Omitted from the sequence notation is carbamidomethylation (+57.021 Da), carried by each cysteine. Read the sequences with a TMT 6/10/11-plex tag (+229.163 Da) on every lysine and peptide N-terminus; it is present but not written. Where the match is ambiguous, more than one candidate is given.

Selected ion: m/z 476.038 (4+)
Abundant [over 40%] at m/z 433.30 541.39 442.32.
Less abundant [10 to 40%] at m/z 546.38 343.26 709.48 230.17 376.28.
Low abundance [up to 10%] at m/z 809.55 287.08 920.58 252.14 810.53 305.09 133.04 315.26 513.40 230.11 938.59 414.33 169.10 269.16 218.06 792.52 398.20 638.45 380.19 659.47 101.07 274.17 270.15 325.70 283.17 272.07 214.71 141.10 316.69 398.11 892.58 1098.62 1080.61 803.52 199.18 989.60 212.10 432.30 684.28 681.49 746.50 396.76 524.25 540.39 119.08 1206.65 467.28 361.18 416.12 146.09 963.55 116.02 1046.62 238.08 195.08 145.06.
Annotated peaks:
m/z 101.07: immonium Q
m/z 133.04: immonium C(cam)
m/z 141.10: internal PA-CO
m/z 145.06: internal GS
m/z 169.10: internal PA
m/z 212.10: internal TQ-H2O
m/z 218.06: internal CG
m/z 230.11: internal TQ
m/z 230.17: cleaved tag
m/z 252.14: internal PAT-H2O
m/z 270.15: internal PAT
m/z 287.08: internal CGS-H2O
m/z 305.09: internal CGS
m/z 315.26: a1
m/z 343.26: b1
m/z 376.28: y1
m/z 398.20: internal PATQ
m/z 414.33: a2
m/z 433.30: y2
m/z 442.32: b2
m/z 513.40: a3
m/z 541.39: b3
m/z 546.38: y3
m/z 638.45: b4
m/z 659.47: y4
m/z 681.49: a5
m/z 709.48: b5
m/z 746.50: y5
m/z 792.52: b6-H2O
m/z 803.52: y6
m/z 810.53: b6
m/z 920.58: b7-H2O
m/z 938.59: b7
m/z 963.55: y7
m/z 1080.61: b8-H2O
m/z 1098.62: b8
Top hit: LVVPATQCGSLIGK
Reliability: very high
Other contenders: none close
Chemical formula: C79[13C]8H151N19[15N]2O23S
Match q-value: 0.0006

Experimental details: The sample derives from Homo sapiens. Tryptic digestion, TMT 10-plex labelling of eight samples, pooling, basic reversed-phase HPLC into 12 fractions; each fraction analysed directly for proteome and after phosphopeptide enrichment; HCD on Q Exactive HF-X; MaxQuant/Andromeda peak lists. Sample conditions: strain: iPSC line with NKX2-1 GFP and SFTPC tdTomato reporters; material: iPSC-derived alveolar epithelial type 2 cells; genotype: doxycycline-inducible KRAS G12D in AAVS1; extract: whole proteome; tmt mix: doxycycline vs vehicle. Digestion of the proteins employed trypsin. Instrument = Q Exactive HF-X. Note that fragments of known charge are reported as if singly charged.